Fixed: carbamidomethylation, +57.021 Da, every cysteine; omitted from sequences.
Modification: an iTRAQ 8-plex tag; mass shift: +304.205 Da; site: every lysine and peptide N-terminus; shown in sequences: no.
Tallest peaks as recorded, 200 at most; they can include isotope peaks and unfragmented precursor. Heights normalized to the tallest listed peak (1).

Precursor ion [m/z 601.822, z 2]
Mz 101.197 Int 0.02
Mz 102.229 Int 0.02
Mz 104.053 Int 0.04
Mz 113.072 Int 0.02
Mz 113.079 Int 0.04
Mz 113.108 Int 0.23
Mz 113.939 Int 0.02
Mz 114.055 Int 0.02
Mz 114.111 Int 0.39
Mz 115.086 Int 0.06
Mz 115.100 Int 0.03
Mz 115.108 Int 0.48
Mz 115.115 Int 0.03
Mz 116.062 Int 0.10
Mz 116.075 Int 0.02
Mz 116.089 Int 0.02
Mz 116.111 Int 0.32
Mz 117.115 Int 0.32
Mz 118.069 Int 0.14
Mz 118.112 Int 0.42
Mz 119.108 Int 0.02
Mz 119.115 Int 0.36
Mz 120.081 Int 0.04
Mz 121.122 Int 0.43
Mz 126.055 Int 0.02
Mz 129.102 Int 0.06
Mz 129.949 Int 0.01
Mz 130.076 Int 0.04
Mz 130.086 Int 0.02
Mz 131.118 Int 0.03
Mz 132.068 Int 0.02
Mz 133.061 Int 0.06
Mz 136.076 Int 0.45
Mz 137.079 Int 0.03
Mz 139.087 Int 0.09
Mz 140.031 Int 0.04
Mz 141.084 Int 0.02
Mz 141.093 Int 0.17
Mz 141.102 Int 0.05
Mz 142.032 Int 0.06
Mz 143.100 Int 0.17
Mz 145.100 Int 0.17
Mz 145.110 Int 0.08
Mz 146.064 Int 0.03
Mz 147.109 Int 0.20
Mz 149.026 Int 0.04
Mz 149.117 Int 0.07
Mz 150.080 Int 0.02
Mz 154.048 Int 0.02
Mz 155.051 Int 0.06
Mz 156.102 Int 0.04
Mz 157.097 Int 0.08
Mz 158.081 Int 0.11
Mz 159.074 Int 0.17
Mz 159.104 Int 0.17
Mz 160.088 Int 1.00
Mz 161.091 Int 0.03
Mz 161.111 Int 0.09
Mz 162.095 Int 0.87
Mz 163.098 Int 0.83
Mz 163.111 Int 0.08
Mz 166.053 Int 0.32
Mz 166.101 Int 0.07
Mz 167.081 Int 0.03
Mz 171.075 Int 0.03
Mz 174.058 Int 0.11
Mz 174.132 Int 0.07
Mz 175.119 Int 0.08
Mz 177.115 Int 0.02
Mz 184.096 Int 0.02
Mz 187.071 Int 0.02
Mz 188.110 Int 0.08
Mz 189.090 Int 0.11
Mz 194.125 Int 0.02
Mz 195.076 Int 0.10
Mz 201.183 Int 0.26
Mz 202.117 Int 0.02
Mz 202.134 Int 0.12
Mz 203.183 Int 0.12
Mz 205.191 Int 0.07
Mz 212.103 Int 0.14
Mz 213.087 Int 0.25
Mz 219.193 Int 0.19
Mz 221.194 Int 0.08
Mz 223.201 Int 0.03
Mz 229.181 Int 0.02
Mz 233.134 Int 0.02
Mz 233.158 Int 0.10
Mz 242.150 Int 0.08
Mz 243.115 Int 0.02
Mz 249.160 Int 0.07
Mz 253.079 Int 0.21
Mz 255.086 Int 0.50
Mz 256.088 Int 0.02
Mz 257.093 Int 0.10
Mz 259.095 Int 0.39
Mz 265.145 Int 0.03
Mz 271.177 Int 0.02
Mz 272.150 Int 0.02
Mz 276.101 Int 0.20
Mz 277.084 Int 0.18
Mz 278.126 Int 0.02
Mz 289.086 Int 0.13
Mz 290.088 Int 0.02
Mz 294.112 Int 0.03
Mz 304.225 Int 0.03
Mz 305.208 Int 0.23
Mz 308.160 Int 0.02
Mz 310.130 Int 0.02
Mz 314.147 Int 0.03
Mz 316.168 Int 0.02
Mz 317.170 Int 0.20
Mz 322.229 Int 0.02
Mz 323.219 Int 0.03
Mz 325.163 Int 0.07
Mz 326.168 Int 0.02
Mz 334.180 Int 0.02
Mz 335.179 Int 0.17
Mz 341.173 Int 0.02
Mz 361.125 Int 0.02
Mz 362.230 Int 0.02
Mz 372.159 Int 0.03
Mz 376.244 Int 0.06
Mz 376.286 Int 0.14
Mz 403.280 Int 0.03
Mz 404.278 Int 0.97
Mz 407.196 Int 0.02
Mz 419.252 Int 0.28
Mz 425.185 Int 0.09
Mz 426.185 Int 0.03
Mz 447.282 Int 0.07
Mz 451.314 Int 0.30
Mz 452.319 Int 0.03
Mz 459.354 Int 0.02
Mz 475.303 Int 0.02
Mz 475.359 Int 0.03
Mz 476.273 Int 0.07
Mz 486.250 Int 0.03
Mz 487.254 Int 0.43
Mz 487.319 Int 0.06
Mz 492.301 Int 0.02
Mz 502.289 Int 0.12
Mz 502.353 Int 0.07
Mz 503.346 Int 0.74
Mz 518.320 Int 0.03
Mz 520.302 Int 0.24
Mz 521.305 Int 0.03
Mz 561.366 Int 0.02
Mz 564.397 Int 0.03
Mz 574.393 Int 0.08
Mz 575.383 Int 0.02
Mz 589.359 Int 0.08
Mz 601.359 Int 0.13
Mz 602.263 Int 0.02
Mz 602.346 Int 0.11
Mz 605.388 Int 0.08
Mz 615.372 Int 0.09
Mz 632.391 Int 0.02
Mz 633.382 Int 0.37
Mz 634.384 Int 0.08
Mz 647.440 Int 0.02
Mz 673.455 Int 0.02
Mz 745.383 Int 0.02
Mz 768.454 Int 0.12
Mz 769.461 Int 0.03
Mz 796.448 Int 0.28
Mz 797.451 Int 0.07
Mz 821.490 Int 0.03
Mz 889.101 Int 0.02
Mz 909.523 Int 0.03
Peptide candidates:
- NTLYLQM[+15.9949] (prob. 99%)
PTMs: oxidation on M7
Formula: C46[13C]7H87N12[15N]O16S
Share of listed intensity explained: 30%
Cleavage: one end was not made by the enzyme
Fragment matches: 104.05 (M immonium), 113.11 (reporter), 114.11 (reporter), 115.11 (reporter), 115.12 (reporter), 116.11 (reporter), 117.12 (reporter), 118.11 (reporter), 119.11 (reporter), 119.12 (reporter), 121.12 (reporter), 136.08 (Y immonium), 137.08 (Y immonium 13C), 166.05 (y1), 276.10 (y2-H2O), 277.08 (y2-NH3), 294.11 (y2), 407.20 (y3), 419.25 (b1), 492.30 (a2), 502.29 (b2-H2O), 520.30 (b2), 521.31 (b2 13C), 605.39 (a3), 615.37 (b3-H2O), 633.38 (b3), 634.38 (b3 13C), 768.45 (a4), 769.46 (a4 13C), 796.45 (b4), 797.45 (b4 13C), 909.52 (b5)

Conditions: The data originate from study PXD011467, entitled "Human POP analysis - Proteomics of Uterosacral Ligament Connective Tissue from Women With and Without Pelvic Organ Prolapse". Source organism: Homo sapiens. Conditions of this sample: material: uterosacral ligament connective tissue. The digesting enzyme was trypsin. The mass spectrometer used for acquisition was Q Exactive.